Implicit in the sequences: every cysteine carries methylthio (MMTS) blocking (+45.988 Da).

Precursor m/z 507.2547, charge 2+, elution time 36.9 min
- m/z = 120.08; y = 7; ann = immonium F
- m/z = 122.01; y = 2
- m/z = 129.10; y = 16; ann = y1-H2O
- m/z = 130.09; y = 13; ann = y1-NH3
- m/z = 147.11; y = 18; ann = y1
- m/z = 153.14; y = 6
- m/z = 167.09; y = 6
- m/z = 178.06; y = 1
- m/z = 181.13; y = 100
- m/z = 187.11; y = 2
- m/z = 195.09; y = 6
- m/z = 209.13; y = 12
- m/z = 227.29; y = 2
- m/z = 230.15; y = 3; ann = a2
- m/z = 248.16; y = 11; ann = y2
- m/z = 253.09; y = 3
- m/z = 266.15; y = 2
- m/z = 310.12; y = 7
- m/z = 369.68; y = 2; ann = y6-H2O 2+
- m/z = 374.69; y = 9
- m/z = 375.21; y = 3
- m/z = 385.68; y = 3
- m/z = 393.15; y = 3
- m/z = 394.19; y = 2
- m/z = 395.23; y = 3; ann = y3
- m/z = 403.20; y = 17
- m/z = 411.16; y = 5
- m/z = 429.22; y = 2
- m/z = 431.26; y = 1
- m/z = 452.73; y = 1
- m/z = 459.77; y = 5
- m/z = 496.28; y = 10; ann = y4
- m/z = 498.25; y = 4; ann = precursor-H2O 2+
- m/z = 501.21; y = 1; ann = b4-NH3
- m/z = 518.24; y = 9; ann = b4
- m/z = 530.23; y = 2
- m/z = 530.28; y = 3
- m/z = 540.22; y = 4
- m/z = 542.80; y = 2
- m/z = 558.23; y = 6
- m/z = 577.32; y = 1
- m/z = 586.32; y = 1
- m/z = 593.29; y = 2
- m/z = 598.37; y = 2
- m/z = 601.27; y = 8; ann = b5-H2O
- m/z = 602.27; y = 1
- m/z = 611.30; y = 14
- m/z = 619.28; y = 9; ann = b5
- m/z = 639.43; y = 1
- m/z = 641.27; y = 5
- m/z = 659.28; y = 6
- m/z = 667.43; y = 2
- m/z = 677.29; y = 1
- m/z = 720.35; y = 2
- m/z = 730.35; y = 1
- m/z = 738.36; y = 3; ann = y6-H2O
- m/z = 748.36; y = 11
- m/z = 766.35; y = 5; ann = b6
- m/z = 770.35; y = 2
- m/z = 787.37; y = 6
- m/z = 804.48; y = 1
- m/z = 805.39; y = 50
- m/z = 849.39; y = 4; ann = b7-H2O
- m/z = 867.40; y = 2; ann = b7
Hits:
1. KEMETFTK, 0.90
PTMs: none; Formula: C44H72N10O15S; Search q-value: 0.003; Order taken from the database: K1-E4

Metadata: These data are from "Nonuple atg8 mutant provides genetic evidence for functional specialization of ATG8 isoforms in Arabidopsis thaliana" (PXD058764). The sample analysed here came from Arabidopsis thaliana. Sample conditions: strain: Col-0; material: seedlings, 7-day-old; extract: streptavidin pull-down of biotinylated proteins, on-bead trypsin digest. Digestion protease: trypsin. Precursors were fragmented using HCD; instrument: Orbitrap Exploris 480.